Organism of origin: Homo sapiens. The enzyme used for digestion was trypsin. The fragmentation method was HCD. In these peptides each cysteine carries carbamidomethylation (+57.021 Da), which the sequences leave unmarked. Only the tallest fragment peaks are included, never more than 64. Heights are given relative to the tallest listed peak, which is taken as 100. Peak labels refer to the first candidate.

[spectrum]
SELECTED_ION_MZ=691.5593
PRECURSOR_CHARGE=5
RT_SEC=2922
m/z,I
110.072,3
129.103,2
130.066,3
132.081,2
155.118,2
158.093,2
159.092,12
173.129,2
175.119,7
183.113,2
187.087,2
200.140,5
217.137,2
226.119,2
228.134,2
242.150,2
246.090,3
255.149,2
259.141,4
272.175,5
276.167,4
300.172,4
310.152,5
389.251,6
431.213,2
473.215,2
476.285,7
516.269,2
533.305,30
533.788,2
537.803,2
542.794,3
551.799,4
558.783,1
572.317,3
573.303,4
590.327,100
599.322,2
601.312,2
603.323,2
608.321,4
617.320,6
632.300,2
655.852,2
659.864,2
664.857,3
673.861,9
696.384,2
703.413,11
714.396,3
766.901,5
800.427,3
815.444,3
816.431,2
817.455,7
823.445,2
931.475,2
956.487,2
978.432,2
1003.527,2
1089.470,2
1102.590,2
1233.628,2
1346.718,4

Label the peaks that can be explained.
110.072 imm. H | 158.093 y1-NH3 | 159.092 imm. W | 175.119 y1 | 200.140 internal NL-CO | 228.134 internal NL | 242.150 internal LQ | 246.090 internal MN | 259.141 y2-NH3 | 272.175 internal LW-CO | 276.167 y2 | 300.172 internal LW | 310.152 b3 | 389.251 y3 | 431.213 internal MLW | 473.215 b4 | 476.285 y4 | 533.305 y5 | 542.794 b10-H2O^2 | 551.799 b10^2 | 572.317 y6-H2O | 573.303 y6-NH3 | 590.327 y6 | 601.312 b5 | 617.320 b11^2 | 664.857 b12-H2O^2 | 673.861 b12^2 | 696.384 b6-H2O | 703.413 y7 | 714.396 b6 | 766.901 b13^2 | 800.427 y8-NH3 | 815.444 b7 | 817.455 y8 | 823.445 b14^2 | 931.475 y9-NH3 | 1003.527 b9 | 1102.590 b10 | 1233.628 b11 | 1346.718 b12

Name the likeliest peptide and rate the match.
{"TAHYKLTSTVMLWLQTNKSGSGTMNLGGSLTR": "very strong, 99%"}

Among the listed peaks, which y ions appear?
y1, y2, y3, y4, y5, y6, y7 and y8.

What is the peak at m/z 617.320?
The ion b11^2 accounts for m/z 617.320: the first 11 residues (TAHYKLTSTVM), charge 2+.

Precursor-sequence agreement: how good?
The calculated value is m/z 691.5582, and the resulting error is +1.6 ppm.